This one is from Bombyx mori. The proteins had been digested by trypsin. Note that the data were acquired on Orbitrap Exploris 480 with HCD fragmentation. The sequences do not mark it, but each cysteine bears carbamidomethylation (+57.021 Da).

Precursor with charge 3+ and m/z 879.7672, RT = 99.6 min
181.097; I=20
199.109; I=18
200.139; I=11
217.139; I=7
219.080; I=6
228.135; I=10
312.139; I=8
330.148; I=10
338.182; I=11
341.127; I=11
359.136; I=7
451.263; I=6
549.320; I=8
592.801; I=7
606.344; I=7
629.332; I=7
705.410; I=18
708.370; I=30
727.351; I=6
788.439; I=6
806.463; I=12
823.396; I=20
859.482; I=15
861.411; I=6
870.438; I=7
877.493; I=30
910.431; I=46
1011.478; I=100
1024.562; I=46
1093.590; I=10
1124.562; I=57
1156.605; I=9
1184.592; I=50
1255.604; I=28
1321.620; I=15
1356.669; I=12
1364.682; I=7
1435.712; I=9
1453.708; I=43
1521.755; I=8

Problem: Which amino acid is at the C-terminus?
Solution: Arginine, R.

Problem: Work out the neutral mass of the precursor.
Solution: Neutral mass: 2636.280 Da; formula: (m/z − 1.00728) × 3.

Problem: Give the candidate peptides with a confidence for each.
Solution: NLLAHGVTAFCPTMITSDQEIYR (confident, 99%)

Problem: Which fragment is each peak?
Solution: internal-PT-H2O = 181.097, internal-PT = 199.109, a2 = 200.139, b2 = 228.135, internal-PTM-H2O = 312.139, internal-PTM = 330.148, y2 = 338.182, y3 = 451.263, b5 = 549.320, b11 2+ = 592.801, b6 = 606.344, b7 = 705.410, y5 = 708.370, y12 2+ = 727.351, b8-H2O = 788.439, b8 = 806.463, y6 = 823.396, b9-H2O = 859.482, b9 = 877.493, y7 = 910.431, y8 = 1011.478, b10 = 1024.562, y9 = 1124.562, a11 = 1156.605, b11 = 1184.592, y10 = 1255.604, y11 = 1356.669, b13-H2O = 1364.682, y12-H2O = 1435.712, y12 = 1453.708

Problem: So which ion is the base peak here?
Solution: For m/z 1011.478, the assignment is y8: the last 8 residues (TSDQEIYR), charge 1+.

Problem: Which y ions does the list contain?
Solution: y2, y3, y5, y6, y7, y8, y9, y10, y11 and y12.

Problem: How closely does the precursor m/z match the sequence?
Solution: The m/z calculates to 879.7648, so the error is +2.7 ppm.

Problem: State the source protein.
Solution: N-acetylglucosamine-6-phosphate deacetylase (A0A8R2AIC6), residues 92 to 114.